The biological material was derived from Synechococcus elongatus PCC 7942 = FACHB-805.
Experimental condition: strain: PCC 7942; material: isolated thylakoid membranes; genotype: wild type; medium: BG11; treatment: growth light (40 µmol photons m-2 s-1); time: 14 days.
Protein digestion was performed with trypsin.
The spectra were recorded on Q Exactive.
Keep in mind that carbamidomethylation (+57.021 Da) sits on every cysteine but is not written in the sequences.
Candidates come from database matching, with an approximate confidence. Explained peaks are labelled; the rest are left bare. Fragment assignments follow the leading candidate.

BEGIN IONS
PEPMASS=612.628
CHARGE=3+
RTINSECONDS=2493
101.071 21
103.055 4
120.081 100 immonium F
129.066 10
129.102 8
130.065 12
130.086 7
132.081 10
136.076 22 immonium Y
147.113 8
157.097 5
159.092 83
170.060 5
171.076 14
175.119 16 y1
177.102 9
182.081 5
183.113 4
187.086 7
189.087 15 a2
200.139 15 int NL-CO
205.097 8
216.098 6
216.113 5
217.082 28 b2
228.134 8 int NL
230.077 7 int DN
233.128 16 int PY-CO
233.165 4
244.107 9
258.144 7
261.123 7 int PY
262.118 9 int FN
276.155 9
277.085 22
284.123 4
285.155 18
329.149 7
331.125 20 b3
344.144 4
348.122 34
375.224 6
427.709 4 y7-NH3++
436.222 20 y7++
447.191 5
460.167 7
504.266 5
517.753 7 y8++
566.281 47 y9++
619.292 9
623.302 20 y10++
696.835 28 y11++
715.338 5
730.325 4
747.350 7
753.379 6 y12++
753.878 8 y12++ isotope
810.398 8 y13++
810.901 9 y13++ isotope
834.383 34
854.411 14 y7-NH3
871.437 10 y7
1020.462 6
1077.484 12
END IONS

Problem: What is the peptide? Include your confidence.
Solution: TDNLFNPYPEEANRR
Chance of being right: 99%